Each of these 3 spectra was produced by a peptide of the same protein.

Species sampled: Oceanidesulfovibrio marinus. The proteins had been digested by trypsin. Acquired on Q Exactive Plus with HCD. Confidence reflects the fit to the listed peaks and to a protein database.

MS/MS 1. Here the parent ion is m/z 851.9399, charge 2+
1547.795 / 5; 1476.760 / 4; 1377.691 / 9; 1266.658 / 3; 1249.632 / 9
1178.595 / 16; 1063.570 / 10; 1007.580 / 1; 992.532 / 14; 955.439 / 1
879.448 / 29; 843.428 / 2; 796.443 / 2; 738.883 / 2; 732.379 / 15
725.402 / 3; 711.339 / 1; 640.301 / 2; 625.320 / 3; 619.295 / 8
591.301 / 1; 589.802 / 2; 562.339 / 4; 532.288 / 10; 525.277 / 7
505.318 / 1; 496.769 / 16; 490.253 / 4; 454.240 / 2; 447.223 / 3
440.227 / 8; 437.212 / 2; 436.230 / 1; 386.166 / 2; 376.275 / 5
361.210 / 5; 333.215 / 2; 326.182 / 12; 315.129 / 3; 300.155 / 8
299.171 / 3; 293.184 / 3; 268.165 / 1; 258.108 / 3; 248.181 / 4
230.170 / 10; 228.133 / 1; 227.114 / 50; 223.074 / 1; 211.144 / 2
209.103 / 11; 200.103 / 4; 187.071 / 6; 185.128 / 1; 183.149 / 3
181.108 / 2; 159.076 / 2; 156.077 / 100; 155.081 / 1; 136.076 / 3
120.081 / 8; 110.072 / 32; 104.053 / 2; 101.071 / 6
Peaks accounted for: 156.077 y1, 227.114 y2, 326.182 y3, 454.240 y4, 525.277 y5, 640.301 y6, 711.339 y7, 361.210 b1, 490.253 b2, 619.295 b3, 732.379 b4, 879.448 b5, 992.532 b6, 1063.570 b7, 1178.595 b8, 1249.632 b9, 1377.691 b10, 1476.760 b11, 1547.795 b12, 209.103 y2-H2O, 436.230 y4-H2O, 437.212 y4-NH3, 333.215 a1, 591.301 a3, 843.428 prec-NH3++, 159.076 int AD-CO, 185.128 int LA, 187.071 int AD, 200.103 int AQ, 228.133 int QV, 258.108 int ADA, 299.171 int AQV, 300.155 int LAD, 315.129 int DAQ, 386.166 int ADAQ, 447.223 int FLAD, 101.071 immonium Q, 104.053 immonium M, 110.072 immonium H, 120.081 immonium F, 230.170 tag ion
Leading candidate: [TMT6plex]-MEELFLADAQVAH [99%]

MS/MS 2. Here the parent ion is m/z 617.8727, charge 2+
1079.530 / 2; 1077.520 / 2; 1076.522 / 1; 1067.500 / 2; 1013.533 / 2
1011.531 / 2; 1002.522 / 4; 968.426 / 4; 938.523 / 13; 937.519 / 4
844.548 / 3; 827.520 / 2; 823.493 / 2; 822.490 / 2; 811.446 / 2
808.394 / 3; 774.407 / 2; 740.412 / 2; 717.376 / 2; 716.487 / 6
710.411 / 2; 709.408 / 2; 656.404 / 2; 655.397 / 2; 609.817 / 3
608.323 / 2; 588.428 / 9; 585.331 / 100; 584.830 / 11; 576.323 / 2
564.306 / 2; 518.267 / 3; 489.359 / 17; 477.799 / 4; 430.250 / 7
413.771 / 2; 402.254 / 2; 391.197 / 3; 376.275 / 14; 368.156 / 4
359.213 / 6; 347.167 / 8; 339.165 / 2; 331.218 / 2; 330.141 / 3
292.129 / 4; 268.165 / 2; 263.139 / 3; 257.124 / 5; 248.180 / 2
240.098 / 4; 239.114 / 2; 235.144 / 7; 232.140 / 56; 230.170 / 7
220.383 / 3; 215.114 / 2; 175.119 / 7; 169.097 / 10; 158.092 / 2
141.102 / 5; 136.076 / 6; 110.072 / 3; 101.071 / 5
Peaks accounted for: 376.275 y1, 489.359 y2, 588.428 y3, 716.487 y4, 844.548 y5, 263.139 b2, 391.197 b3, 827.520 y5-NH3, 235.144 a2, 101.071 immonium Q, 136.076 immonium Y, 230.170 tag ion
Leading candidate: VYQQQVLK[TMT6plex] [99%]

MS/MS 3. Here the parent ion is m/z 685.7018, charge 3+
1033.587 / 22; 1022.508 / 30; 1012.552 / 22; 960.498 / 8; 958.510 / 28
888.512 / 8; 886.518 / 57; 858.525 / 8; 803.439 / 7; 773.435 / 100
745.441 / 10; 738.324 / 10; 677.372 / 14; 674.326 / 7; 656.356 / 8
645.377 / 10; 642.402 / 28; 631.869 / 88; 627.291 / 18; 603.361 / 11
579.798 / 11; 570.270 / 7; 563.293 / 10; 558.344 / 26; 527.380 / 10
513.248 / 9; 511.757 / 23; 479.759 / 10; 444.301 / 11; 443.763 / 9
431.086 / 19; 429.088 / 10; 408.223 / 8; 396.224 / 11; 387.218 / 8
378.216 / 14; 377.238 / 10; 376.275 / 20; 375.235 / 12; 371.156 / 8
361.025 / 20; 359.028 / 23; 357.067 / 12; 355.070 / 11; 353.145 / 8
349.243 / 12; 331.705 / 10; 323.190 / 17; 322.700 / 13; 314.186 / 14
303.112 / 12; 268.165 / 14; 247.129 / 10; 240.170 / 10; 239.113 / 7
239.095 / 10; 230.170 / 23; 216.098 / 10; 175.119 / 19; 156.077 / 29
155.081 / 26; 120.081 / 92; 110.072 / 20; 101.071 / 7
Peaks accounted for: 156.077 y1, 303.112 y2, 513.248 y4, 570.270 y5, 627.291 y6, 1022.508 y10, 511.757 y10++, 444.301 b2, 558.344 b3, 645.377 b4, 773.435 b5, 886.518 b6, 1033.587 b7, 239.113 y2-CH4SO, 563.293 y6-CH4SO, 738.324 y7-NH3, 958.510 y10-CH4SO, 479.759 y10-CH4SO++, 745.441 a5, 858.525 a6, 155.081 int PG, 216.098 int SQ, 268.165 int PGI, 396.224 int PGIQ, 101.071 immonium Q, 110.072 immonium H, 120.081 immonium F, 230.170 tag ion
Leading candidate: [TMT6plex]-TLNSQIFPGIQGGPLM[Oxidation]H [99%]

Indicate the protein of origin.
Serine hydroxymethyltransferase (glyA, A0ABX6NE86).

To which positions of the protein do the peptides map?
MEELFLADAQVAH (1-13), TLNSQIFPGIQGGPLMH (245-261), VYQQQVLK (280-287).

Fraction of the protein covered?
38 out of 412 residues (9%).